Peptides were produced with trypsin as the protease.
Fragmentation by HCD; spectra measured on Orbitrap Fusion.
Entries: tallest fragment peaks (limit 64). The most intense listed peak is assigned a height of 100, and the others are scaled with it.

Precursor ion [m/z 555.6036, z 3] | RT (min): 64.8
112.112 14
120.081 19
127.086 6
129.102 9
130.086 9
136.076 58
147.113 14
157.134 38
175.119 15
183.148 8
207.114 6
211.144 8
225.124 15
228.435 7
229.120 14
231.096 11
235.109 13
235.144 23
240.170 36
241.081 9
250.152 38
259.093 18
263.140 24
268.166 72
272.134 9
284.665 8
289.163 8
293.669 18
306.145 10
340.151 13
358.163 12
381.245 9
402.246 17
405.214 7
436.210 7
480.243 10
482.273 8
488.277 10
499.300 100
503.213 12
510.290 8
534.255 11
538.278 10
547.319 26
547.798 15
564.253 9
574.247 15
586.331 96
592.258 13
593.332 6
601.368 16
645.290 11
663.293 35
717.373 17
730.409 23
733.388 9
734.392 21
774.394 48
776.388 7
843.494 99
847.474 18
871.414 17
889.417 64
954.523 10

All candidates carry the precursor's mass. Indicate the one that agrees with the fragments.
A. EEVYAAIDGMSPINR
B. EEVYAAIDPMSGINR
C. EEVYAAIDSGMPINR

EEVYAAIDGMSPINR, choice A. Matching the b and y ions to the spectrum gives 15 for A, 10 for B and 12 for C.

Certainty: 0.99
Labelled peaks: 136.076 [Y immonium], 175.119 [y1], 183.148 [internal PI-CO], 207.114 [internal YA-CO], 211.144 [internal PI], 229.120 [internal EV], 231.096 [a2], 235.109 [internal YA], 235.144 [internal VY-CO], 241.081 [b2-H2O], 250.152 [y4²⁺], 259.093 [b2], 263.140 [internal VY], 272.134 [y2-NH3], 284.665 [y5-H2O²⁺], 289.163 [y2], 293.669 [y5²⁺], 306.145 [internal YAA], 340.151 [b3-H2O], 358.163 [b3], 402.246 [y3], 405.214 [internal VYAA], 436.210 [y8-H2O²⁺], 482.273 [y4-NH3], 499.300 [y4], 503.213 [b4-H2O], 574.247 [b5-H2O], 586.331 [y5], 592.258 [b5], 645.290 [b6-H2O], 663.293 [b6], 717.373 [y6], 774.394 [y7], 776.388 [b7], 871.414 [y8-H2O], 889.417 [y8]